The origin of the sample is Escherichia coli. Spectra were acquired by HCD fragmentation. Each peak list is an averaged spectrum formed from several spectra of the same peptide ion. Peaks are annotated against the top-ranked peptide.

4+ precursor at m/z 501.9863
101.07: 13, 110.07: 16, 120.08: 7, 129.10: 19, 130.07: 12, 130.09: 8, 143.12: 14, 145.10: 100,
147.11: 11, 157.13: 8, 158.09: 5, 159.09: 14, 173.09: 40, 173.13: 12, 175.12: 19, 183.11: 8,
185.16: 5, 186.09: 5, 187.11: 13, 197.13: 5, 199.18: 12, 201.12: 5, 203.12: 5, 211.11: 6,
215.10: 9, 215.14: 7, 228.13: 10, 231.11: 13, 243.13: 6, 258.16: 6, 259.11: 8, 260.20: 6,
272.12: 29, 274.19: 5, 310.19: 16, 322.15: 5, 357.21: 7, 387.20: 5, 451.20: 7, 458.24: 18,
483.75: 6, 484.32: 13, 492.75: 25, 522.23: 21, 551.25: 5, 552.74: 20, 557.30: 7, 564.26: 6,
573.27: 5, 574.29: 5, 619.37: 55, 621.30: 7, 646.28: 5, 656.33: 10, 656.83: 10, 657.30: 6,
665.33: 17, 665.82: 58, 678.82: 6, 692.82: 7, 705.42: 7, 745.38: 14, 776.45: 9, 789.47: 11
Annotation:
175.12	y1
322.15	y2
451.20	y3
522.23	y4
621.30	y5
551.25	b5
564.26	b10^2+
657.30	b11^2+
692.82	b12^2+
158.09	y1-NH3
258.16	y2-CH4SO
387.20	y3-CH4SO
458.24	y4-CH4SO
557.30	y5-CH4SO
143.12	a2
110.07	imm H
120.08	imm F
159.09	imm W
Putative IDs: {"GLNHEFKEGDWAVAEM(ox)R": "99%"}
Molecular formula: C87H129N25O28S; Calculated mass: 2003.9160 Da; Explained intensity: 20%; Bonds covered: 8 of 16; Protein: Exoribonuclease 2 (rnb, P30850); Protein positions: 117-133; Taxon: Escherichia coli; Stretches of unproven order: G1-E5, F6-D10